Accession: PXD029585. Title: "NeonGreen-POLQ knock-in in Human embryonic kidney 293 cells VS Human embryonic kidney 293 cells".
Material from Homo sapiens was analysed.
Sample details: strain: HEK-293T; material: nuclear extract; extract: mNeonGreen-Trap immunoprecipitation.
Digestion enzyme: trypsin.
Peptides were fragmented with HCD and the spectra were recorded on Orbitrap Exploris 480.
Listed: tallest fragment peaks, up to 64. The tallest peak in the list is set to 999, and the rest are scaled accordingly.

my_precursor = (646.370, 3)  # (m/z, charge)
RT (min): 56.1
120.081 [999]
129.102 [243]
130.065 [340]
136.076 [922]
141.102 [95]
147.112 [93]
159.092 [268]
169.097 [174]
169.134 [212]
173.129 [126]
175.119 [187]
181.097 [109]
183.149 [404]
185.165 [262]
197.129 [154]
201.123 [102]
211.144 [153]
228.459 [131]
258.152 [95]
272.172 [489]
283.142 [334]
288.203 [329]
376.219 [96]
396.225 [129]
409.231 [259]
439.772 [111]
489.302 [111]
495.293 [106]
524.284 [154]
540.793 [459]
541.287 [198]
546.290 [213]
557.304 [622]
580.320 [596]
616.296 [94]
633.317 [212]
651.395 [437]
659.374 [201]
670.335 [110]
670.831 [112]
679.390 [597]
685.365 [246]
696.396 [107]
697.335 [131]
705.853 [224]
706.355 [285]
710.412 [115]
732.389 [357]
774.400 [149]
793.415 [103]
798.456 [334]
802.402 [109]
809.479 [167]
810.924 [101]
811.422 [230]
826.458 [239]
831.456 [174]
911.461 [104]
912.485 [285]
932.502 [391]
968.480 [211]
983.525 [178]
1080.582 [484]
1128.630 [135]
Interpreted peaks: y1-H2O+ at 129.10; y1+ at 147.11; a2+ at 169.13; b2+ at 197.13; y3+ at 376.22; y5-NH3+ at 616.30; y5+ at 633.32; b6+ at 696.40; y6+ at 732.39; b7+ at 809.48; y7+ at 831.46; y8+ at 932.50; y10+ at 1128.63
Peptide call: VPLEKEIPVTVVQETQK
Estimated confidence: 90%
Close rivals: none found
Chemical formula: C87H149N21O28
Theoretical neutral mass: 1936.0881 Da
Bonds covered: 9 of 16
Protein match: Sentrin-specific protease 1 (SENP1, Q9P0U3)
Location: 392-408